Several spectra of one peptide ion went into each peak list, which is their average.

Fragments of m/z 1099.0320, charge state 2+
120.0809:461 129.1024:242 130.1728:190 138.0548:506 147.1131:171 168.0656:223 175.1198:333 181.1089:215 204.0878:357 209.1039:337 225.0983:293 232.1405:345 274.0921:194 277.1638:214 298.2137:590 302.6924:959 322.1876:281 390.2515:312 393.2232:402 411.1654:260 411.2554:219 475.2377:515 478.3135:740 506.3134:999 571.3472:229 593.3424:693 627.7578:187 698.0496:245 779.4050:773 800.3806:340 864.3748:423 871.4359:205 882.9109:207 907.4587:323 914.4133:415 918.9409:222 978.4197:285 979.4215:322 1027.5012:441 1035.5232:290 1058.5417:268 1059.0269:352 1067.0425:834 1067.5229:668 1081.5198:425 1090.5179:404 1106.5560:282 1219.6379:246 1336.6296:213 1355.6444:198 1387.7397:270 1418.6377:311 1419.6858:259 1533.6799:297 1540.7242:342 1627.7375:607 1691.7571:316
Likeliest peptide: LAIAHSADQQALNGGQM(+15.99)GWGR
Reliability: 0.99
Modified residues: oxidation on M17
Elemental formula: C92H145N31O30S
Share of listed intensity explained: 58%
Bond coverage: 13 of 20
Source protein: Chaperone SurA (surA, P0ABZ6)
Order not fixed by the main ion series: L1-I3, A4-H5, G14-M17, G18-W19
Labelled peaks:
120.0809 461 none
129.1024 242 none
130.1728 190 none
138.0548 506 none
147.1131 171 none
168.0656 223 none
175.1198 333 y1
181.1089 215 none
204.0878 357 none
209.1039 337 none
225.0983 293 none
232.1405 345 y2
274.0921 194 none
277.1638 214 none
298.2137 590 b3
302.6924 959 none
322.1876 281 int(IAH)
390.2515 312 none
393.2232 402 int(AIAH)
411.1654 260 int(HSAD)
411.2554 219 none
475.2377 515 y4
478.3135 740 a5
506.3134 999 b5
571.3472 229 none
593.3424 693 b6
627.7578 187 none
698.0496 245 none
779.4050 773 b8
800.3806 340 y8-CH4SO
864.3748 423 y8
871.4359 205 none
882.9109 207 none
907.4587 323 b9
914.4133 415 y9-CH4SO
918.9409 222 none
978.4197 285 y9
979.4215 322 y9 M+1
1027.5012 441 y10-CH4SO
1035.5232 290 b10
1058.5417 268 none
1059.0269 352 none
1067.0425 834 precursor-CH4SO++
1067.5229 668 none
1081.5198 425 none
1090.5179 404 precursor-NH3++
1106.5560 282 b11
1219.6379 246 b12
1336.6296 213 none
1355.6444 198 none
1387.7397 270 none
1418.6377 311 y13
1419.6858 259 none
1533.6799 297 y14
1540.7242 342 y15-CH4SO
1627.7375 607 y16-CH4SO
1691.7571 316 y16

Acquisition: The origin of the sample is Escherichia coli. For these spectra the fragmentation method was HCD.